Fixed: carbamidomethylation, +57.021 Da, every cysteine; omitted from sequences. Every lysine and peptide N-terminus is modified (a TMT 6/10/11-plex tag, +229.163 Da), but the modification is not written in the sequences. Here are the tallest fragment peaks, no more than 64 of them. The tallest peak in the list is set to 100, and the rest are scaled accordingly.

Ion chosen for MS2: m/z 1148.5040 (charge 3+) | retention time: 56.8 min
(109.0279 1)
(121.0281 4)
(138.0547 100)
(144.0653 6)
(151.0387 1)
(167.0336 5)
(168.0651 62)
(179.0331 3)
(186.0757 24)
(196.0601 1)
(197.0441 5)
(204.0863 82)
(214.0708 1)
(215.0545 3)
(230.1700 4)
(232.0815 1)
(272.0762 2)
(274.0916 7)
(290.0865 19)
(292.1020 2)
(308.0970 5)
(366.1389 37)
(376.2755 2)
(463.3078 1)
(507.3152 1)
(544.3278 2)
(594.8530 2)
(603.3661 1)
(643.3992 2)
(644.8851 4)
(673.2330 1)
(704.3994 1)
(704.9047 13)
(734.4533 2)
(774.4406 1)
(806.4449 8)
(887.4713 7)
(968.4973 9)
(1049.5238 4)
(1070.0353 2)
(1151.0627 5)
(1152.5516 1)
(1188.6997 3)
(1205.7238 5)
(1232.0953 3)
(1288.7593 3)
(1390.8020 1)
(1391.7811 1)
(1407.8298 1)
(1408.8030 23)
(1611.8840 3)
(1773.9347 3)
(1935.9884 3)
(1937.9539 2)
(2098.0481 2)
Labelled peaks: {"138.0547": "HexNAc fragment", "144.0653": "HexNAc fragment", "168.0651": "HexNAc-2H2O", "186.0757": "HexNAc-H2O", "204.0863": "HexNAc", "230.1700": "cleaved tag", "274.0916": "NeuAc-H2O", "292.1020": "NeuAc", "366.1389": "HexHexNAc", "376.2755": "y1", "463.3078": "y2", "603.3661": "Y0^2+", "704.9047": "Y1^2+", "734.4533": "y5", "806.4449": "Y2^2+", "887.4713": "Y3^2+", "968.4973": "Y4^2+", "1049.5238": "Y5^2+", "1205.7238": "Y0", "1408.8030": "Y1", "1611.8840": "Y2", "1773.9347": "Y3", "1935.9884": "Y4", "2098.0481": "Y5"}
Top candidate: QNGTLSK, glycosylated (about 2238 Da of glycan, composition uncertain)
Confidence in the match: probable, 90%
Other possibilities: none

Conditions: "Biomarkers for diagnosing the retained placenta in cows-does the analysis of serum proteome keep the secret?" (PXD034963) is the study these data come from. Source species: Bos taurus. The sample: material: serum; time: 12-24 h after calving; mixed groups: retained placenta and physiologic puerperium samples plus pooled internal standard. Digested with trypsin. Spectra were acquired on Q Exactive.